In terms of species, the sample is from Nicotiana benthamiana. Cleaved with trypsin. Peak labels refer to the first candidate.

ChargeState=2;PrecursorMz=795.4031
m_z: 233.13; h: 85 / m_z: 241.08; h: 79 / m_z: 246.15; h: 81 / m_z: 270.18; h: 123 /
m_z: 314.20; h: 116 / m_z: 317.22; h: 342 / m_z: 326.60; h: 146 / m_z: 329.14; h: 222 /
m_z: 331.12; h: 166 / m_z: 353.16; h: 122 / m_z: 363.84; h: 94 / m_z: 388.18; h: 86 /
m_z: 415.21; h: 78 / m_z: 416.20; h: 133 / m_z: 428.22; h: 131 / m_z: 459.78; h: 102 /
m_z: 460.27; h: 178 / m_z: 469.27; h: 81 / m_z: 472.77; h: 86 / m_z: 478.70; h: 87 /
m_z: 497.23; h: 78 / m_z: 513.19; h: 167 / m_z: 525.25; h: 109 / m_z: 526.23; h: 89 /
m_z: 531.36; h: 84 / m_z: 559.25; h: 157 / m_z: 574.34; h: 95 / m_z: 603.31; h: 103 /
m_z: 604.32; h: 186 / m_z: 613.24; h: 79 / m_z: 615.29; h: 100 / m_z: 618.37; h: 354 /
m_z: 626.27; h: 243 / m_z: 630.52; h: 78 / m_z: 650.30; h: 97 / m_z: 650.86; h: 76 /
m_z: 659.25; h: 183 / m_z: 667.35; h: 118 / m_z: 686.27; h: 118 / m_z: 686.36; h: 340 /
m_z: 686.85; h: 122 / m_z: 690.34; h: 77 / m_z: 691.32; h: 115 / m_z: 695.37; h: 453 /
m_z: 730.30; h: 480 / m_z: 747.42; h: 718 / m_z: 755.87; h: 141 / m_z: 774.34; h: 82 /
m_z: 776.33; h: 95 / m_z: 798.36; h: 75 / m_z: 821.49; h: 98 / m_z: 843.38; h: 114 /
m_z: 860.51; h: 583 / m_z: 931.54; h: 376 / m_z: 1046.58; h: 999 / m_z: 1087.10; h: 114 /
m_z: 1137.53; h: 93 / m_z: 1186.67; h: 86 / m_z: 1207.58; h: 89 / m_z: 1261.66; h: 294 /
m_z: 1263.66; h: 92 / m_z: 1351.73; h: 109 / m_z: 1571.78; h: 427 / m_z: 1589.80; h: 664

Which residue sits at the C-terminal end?
Lysine (K)

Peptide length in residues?
15 residues long.

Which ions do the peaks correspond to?
317.22 y3 | 618.37 y6 | 747.42 y7 | 860.51 y8 | 931.54 y9 | 1046.58 y10 | 1261.66 y12 | 695.37 y13++ | 329.14 b3 | 659.25 b6 | 730.30 b7 | 843.38 b8 | 686.36 y13-H2O++ | 686.85 y13-NH3++ | 526.23 b5-H2O | 1589.80 parent | 314.20 internal-LTV | 331.12 internal-SQD

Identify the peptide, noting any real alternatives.
AEQSQDALESLTVAK
Posterior probability: 0.99

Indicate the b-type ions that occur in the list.
b3, b6, b7 and b8.

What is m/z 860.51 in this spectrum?
The peak at m/z 860.51 is the ion y8, which here means the last 8 residues (LESLTVAK), charge 1+.

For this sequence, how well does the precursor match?
Referenced to the computed m/z of 795.4045, the error is -1.7 ppm.

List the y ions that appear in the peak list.
y3, y6, y7, y8, y9, y10, y12 and y13.